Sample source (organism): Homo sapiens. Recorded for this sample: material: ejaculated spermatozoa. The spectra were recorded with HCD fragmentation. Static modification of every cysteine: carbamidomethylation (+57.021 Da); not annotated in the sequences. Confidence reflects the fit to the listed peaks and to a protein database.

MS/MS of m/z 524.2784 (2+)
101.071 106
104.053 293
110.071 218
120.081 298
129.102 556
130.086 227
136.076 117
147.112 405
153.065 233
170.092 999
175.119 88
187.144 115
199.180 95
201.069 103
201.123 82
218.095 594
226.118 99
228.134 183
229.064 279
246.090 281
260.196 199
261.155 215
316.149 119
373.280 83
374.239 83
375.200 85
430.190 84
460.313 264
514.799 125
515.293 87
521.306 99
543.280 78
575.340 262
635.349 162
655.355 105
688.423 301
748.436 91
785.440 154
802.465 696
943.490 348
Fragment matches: {"y1": 147.112, "y2": 260.196, "y3": 373.280, "y4": 460.313, "y5": 575.340, "y6": 688.423, "y7": 802.465, "b2": 246.090, "y1-H2O": 129.102, "y1-NH3": 130.086, "y7-NH3": 785.440, "b2-NH3": 229.064, "a2": 218.095, "int. SL": 201.123, "int. NL": 228.134, "int. LDS": 316.149, "int. NLDS": 430.190, "imm M": 104.053}
Proposed sequence: NMNLDSLLK (prob. 0.99)
PTMs: none
Theoretical neutral mass: 1046.5430 Da
Precursor error: -0.7 ppm
Share of listed intensity explained: 56%
Backbone bonds with an ion: 7 of 8
Observed mass: 1046.542 Da
Order not shown by the fragments: N1-M2